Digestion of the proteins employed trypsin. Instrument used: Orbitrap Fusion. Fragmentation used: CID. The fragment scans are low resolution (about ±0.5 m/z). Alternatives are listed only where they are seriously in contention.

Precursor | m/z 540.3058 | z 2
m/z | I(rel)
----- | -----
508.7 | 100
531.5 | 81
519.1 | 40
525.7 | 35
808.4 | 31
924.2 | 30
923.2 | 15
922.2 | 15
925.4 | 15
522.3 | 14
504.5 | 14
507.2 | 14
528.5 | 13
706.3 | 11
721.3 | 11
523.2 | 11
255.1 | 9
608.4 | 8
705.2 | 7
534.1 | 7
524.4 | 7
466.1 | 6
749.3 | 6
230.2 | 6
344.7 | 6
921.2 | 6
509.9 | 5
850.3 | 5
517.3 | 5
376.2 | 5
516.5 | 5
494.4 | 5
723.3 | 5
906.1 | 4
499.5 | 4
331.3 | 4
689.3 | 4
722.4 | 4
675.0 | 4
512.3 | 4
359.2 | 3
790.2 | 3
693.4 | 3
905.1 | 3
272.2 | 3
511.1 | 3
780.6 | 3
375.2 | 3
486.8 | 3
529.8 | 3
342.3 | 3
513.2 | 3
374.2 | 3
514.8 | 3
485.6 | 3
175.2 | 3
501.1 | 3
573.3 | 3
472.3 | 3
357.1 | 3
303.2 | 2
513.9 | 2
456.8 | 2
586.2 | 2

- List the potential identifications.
  [TMT6plex]-TYNLSPR
Confidence in the match: very high, 99%

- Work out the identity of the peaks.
  y1 = 175.2, y2 = 272.2, y3 = 359.2, y4 = 472.3, y5 = 586.2, y6 = 749.3, b1 = 331.3, b2 = 494.4, b3 = 608.4, b4 = 721.3, b5 = 808.4, y2-NH3 = 255.1, a1 = 303.2, precursor-H2O²⁺ = 531.5, b4 13C = 722.4

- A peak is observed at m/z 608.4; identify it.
  The m/z 608.4 peak is b3, meaning the first 3 residues (TYN), charge 1+.

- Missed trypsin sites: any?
  None present.

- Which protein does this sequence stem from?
  LIM domain-binding protein 2 (LDB2, O43679), residues 222 to 228.

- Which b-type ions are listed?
  b1, b2, b3, b4 and b5.